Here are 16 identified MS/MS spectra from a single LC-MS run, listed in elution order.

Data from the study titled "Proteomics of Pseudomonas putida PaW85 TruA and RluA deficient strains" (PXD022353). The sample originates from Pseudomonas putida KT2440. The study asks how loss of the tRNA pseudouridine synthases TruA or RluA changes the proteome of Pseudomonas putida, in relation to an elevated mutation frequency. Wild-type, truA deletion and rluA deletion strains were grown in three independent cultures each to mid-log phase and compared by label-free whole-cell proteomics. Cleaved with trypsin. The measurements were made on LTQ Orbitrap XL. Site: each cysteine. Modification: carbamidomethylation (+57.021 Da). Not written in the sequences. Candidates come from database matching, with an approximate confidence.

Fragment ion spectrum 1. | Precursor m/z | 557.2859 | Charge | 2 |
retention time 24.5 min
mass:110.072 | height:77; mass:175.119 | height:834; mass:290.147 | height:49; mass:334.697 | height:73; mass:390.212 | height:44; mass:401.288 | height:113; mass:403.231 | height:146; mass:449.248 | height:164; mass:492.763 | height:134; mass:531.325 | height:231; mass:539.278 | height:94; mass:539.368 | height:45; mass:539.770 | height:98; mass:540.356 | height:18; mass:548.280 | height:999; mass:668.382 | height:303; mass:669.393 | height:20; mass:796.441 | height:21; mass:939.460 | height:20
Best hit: ESTQHKLDR (confidence 0.99)
Protein match: Type VI secretion protein (PP_3100, Q88I99)
Measured neutral mass: 1112.557 Da
What each peak is:
  175.119 y1
  290.147 y2
  403.231 y3
  531.325 y4
  668.382 y5
  334.697 y5(2+)
  796.441 y6
  449.248 y7(2+)
  492.763 y8(2+)
  939.460 b8
  390.212 y6-NH3(2+)
  548.280 precursor-H2O(2+)
  110.072 imm(H)

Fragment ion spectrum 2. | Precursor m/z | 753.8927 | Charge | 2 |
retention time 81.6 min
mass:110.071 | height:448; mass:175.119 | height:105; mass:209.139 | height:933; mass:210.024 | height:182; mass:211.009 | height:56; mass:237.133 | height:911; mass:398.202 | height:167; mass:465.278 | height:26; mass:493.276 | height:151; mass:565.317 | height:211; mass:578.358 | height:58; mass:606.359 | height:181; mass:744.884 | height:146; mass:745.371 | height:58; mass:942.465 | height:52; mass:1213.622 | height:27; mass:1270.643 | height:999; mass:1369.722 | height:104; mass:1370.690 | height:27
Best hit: HVGGTTFLEPVGHR (confidence 0.90)
Protein match: Formate-dependent phosphoribosylglycinamide formyltransferase (purT, Q88MW1)
Measured neutral mass: 1505.771 Da
What each peak is:
  175.119 y1
  565.317 y5
  1213.622 y11
  1270.643 y12
  1369.722 y13
  237.133 b2
  942.465 b9
  209.139 a2
  744.884 precursor-H2O(2+)
  745.371 precursor-NH3(2+)
  110.071 imm(H)

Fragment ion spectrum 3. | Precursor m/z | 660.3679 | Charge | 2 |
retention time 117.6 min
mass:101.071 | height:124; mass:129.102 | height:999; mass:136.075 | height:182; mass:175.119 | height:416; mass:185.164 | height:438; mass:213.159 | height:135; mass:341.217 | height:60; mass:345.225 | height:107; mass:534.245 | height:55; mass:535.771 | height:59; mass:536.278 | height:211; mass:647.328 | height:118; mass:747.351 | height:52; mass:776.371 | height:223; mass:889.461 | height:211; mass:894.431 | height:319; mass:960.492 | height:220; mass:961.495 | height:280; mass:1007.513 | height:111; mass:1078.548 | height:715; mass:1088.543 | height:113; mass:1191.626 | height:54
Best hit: KIALFTNVEER (confidence 0.99)
Protein match: CTP synthase (pyrG, Q88MG1)
Measured neutral mass: 1318.721 Da
What each peak is:
  175.119 y1
  747.351 y6
  894.431 y7
  1007.513 y8
  1078.548 y9
  1191.626 y10

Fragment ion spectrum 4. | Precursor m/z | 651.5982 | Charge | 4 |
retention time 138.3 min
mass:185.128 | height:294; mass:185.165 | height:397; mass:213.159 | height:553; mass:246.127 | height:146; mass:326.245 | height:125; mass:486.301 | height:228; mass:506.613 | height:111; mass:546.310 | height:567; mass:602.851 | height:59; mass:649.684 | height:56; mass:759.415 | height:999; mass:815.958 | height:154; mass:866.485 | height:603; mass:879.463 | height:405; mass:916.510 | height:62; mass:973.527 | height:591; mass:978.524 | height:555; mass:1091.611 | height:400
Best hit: LAAECIDVTLPGRGQATGGLHPITR (confidence 0.90)
Protein match: Phenylalanine--tRNA ligase alpha subunit (pheS, Q88K23)
Measured neutral mass: 2602.364 Da
What each peak is:
  486.301 y4
  759.415 y15(2+)
  506.613 y15(3+)
  815.958 y16(2+)
  866.485 y17(2+)
  973.527 y19(2+)
  185.128 b2

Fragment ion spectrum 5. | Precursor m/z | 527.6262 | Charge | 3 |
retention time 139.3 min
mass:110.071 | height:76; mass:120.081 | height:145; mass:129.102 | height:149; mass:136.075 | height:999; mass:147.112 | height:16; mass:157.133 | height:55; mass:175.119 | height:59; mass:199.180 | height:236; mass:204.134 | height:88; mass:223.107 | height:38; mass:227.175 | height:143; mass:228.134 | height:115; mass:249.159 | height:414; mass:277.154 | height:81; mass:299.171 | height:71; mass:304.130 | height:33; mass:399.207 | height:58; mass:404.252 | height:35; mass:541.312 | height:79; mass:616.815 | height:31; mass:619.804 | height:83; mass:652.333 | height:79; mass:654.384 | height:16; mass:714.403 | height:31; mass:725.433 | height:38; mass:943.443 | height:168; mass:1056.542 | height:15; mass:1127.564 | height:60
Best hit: ILVQAISSDIEQHK (confidence 0.90)
Protein match: Transcriptional regulator, GntR family (PP_4429, Q88EM5)
Measured neutral mass: 1579.857 Da
What each peak is:
  147.112 y1
  943.443 y8
  1127.564 y10
  227.175 b2
  129.102 y1-H2O
  619.804 y11-NH3(2+)
  199.180 a2
  299.171 internal VQA
  110.071 imm(H)

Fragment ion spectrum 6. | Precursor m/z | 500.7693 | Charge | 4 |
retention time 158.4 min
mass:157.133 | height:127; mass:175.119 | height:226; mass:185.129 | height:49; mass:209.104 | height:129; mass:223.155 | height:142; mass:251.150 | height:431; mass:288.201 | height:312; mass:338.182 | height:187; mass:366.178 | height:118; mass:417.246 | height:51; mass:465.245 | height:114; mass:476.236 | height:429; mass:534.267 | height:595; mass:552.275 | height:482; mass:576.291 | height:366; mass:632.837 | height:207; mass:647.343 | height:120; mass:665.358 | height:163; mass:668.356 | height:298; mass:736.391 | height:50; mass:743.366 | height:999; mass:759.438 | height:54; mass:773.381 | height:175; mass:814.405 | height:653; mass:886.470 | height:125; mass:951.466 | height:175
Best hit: HIDVSLALSLHAPNDELR (confidence 0.99)
Protein match: Dual-specificity RNA methyltransferase RlmN (rlmN, Q88PK0)
Measured neutral mass: 1999.048 Da
What each peak is:
  175.119 y1
  288.201 y2
  417.246 y3
  743.366 y6
  814.405 y7
  951.466 y8
  476.236 y8(2+)
  576.291 y10(2+)
  632.837 y11(2+)
  668.356 y12(2+)
  251.150 b2
  366.178 b3
  465.245 b4
  552.275 b5
  665.358 b6
  736.391 b7
  534.267 b5-H2O
  647.343 b6-H2O
  223.155 a2
  338.182 a3
  157.133 internal LA-CO
  185.129 internal LA
  209.104 internal HA

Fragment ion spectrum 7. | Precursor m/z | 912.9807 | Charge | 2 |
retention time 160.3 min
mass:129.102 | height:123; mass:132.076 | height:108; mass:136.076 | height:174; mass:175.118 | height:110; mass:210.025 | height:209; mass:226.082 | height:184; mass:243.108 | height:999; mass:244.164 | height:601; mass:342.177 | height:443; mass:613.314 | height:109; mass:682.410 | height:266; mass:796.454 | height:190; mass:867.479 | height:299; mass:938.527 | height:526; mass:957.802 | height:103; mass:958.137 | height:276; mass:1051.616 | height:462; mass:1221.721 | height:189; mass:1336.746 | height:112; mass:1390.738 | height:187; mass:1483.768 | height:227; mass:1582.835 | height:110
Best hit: NQVM[Oxidation]DGLLAANPIEVPK (confidence 0.99)
Protein match: Trigger factor (tig, Q88KJ1)
Measured neutral mass: 1823.947 Da
What each peak is:
  244.164 y2
  682.410 y6
  796.454 y7
  867.479 y8
  938.527 y9
  1051.616 y10
  1221.721 y12
  1336.746 y13
  1483.768 y14
  1582.835 y15
  243.108 b2
  342.177 b3
  129.102 y1-H2O
  226.082 b2-NH3

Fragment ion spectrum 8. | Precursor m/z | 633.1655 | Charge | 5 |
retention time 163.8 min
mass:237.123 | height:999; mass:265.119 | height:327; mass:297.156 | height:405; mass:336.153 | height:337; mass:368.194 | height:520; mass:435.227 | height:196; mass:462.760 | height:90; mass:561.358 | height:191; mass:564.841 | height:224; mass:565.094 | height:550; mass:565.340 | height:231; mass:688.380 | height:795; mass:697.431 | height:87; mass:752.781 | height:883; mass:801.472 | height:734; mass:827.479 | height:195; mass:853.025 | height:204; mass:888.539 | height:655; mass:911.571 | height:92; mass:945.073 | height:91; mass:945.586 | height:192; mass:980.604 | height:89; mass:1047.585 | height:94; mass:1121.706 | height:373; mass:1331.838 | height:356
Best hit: TYAVVATAEPAQAIAASSKPLPITLTAHLKK (confidence 0.90)
Protein match: Uncharacterized protein (PP_1795, Q88LY1)
Measured neutral mass: 3160.791 Da
What each peak is:
  697.431 y6
  911.571 y8
  1121.706 y10
  561.358 y10(2+)
  1331.838 y12
  853.025 y16(2+)
  888.539 y17(2+)
  945.073 y18(2+)
  980.604 y19(2+)
  752.781 y22(3+)
  265.119 b2
  336.153 b3
  435.227 b4
  688.380 b7-H2O
  237.123 a2
  297.156 internal PAQ
  368.194 internal PAQA

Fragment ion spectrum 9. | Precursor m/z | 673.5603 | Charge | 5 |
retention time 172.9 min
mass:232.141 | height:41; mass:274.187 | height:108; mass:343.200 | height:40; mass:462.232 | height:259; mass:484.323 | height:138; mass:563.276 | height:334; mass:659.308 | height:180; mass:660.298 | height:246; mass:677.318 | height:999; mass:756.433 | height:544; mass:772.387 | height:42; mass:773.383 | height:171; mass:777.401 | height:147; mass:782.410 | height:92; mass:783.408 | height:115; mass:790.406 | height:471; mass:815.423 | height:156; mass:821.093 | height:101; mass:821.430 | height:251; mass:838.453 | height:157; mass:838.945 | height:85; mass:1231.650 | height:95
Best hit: VNKVTEGRPHVVDMIKNDEVSLIINTTEGR (confidence 0.90)
Protein match: Carbamoyl phosphate synthase large chain (carB, Q88DU6)
Measured neutral mass: 3362.765 Da
What each peak is:
  232.141 y2
  462.232 y4
  563.276 y5
  677.318 y6
  790.406 y7
  838.453 b15(2+)
  783.408 b21(3+)
  821.093 b22(3+)
  659.308 y6-H2O
  660.298 y6-NH3
  772.387 y7-H2O
  773.383 y7-NH3
  1231.650 y22-H2O(2+)
  821.430 b22(3+) isotope

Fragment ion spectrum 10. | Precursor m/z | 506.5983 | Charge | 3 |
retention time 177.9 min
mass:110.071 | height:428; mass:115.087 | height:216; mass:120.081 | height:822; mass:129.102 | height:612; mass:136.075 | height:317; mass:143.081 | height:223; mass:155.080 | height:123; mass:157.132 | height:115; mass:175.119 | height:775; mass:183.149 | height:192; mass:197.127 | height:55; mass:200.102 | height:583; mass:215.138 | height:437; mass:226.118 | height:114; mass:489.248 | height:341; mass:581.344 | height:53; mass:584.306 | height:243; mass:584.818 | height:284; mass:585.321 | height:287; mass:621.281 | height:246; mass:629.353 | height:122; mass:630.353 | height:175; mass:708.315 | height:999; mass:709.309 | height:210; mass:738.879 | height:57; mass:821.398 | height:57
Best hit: AQALAELLSDTTER (confidence 0.90)
Protein match: Colicin S4 and filamentous phage transport system (tolA, Q88NI6)
Measured neutral mass: 1516.773 Da
What each peak is:
  175.119 y1
  621.281 y5
  708.315 y6
  821.398 y7
  200.102 b2
  584.306 b6

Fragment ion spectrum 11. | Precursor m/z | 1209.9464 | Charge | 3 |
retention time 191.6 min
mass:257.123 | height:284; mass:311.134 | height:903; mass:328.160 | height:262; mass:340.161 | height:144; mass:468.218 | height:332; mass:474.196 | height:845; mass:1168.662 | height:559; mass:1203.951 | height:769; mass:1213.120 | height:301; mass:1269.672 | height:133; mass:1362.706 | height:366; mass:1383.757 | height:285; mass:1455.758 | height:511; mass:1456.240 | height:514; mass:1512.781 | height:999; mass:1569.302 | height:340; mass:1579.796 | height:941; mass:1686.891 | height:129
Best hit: QQAYINGEWLDADNGQTIKVTNPATGEVIGTVPK (confidence 0.90)
Protein match: Glutarate-semialdehyde dehydrogenase (davD, Q88RC0)
Measured neutral mass: 3626.817 Da
What each peak is:
  1168.662 y12
  1383.757 y14
  1213.120 y24(2+)
  1269.672 y25(2+)
  1362.706 y26(2+)
  1455.758 y28(2+)
  1512.781 y29(2+)
  1569.302 y30(2+)
  257.123 b2
  328.160 b3
  311.134 b3-NH3
  474.196 b4-NH3
  1203.951 precursor-H2O(3+)

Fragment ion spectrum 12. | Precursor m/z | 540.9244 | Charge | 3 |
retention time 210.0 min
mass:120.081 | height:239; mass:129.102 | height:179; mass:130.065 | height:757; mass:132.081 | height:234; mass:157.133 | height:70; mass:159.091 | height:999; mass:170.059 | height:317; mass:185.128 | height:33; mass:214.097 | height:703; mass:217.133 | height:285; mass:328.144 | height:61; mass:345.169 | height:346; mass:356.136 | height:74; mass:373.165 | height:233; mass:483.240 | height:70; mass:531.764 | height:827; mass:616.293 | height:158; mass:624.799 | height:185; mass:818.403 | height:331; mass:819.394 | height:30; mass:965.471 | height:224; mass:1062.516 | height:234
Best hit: WWWPFGGDDKQAK (confidence 0.90)
Protein match: OmpA family protein (PP_1128, Q88NS6)
Measured neutral mass: 1619.751 Da
What each peak is:
  818.403 y8
  965.471 y9
  483.240 y9(2+)
  1062.516 y10
  531.764 y10(2+)
  624.799 y11(2+)
  373.165 b2
  129.102 y1-H2O
  616.293 y11-NH3(2+)
  345.169 a2
  120.081 imm(F)
  159.091 imm(W)

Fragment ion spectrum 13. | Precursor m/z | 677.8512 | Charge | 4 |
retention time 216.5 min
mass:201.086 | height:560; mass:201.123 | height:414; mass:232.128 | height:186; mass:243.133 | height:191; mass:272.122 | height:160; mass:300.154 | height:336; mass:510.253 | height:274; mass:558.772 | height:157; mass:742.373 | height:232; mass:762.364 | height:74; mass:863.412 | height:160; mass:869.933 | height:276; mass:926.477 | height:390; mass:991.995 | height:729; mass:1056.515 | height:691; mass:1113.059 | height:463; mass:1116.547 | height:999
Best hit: LAAEVLEMIEEHVKPGVTTEELDR (confidence 0.90)
Protein match: Methionine aminopeptidase (map, Q88MI1)
Measured neutral mass: 2707.376 Da
What each peak is:
  762.364 y6
  863.412 y7
  510.253 y9(2+)
  1116.547 y10
  869.933 y15(2+)
  926.477 y16(2+)
  991.995 y17(2+)
  1056.515 y18(2+)
  1113.059 y19(2+)
  742.373 y19(3+)
  201.086 internal AE
  201.123 internal VT
  243.133 internal LE
  272.122 internal AAE
  300.154 internal AEV

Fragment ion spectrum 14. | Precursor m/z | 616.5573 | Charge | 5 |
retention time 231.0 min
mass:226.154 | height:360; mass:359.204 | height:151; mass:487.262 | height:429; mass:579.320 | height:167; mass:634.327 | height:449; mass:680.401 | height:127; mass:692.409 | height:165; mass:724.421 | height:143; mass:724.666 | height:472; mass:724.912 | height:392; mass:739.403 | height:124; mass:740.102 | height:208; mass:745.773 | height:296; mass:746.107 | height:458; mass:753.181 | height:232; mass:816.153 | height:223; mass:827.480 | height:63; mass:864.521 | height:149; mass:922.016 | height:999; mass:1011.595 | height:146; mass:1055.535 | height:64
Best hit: ALIRPVVDFPKPGVIFRDITPLFQSPR (confidence 0.90)
Protein match: Adenine phosphoribosyltransferase (apt, Q88F33)
Measured neutral mass: 3077.750 Da
What each peak is:
  359.204 y3
  487.262 y4
  634.327 y5
  922.016 y16(2+)
  864.521 b8
  1011.595 b9
  745.773 b20(3+)
  226.154 internal PK
  746.107 b20(3+) isotope

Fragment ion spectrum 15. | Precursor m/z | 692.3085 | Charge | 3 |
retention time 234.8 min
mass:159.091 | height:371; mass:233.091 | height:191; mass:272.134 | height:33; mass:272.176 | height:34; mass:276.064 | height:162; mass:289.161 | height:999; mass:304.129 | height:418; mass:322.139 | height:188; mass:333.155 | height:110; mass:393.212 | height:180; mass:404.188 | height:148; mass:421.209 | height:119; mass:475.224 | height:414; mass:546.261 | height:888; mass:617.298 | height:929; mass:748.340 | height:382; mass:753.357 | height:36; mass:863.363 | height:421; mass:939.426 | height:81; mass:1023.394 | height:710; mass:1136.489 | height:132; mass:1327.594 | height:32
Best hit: YSAVFGQWLCDMAAADNR (confidence 0.99)
Protein match: 1-deoxy-D-xylulose-5-phosphate synthase (dxs, Q88QG7)
Measured neutral mass: 2073.904 Da
What each peak is:
  289.161 y2
  404.188 y3
  475.224 y4
  546.261 y5
  617.298 y6
  748.340 y7
  863.363 y8
  1023.394 y9
  1136.489 y10
  322.139 b3
  421.209 b4
  753.357 b7
  939.426 b8
  272.134 y2-NH3
  233.091 b2-H2O
  304.129 b3-H2O
  393.212 a4
  276.064 internal CD
  333.155 internal FGQ
  159.091 imm(W)

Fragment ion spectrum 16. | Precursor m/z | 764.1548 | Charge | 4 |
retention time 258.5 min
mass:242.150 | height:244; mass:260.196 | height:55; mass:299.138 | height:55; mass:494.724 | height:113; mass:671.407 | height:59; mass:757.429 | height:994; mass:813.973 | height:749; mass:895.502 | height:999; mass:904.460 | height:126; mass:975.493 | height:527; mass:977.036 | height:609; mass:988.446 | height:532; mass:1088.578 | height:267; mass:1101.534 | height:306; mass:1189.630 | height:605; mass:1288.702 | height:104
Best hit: SANCLKAENIYYIGDLIQRTEVELLK (confidence 0.90)
Protein match: DNA-directed RNA polymerase subunit alpha (rpoA, Q88QL1)
Measured neutral mass: 3052.590 Da
What each peak is:
  260.196 y2
  671.407 y11(2+)
  757.429 y13(2+)
  813.973 y14(2+)
  895.502 y15(2+)
  977.036 y16(2+)
  988.446 b9
  494.724 b9(2+)
  1101.534 b10
  242.150 internal IQ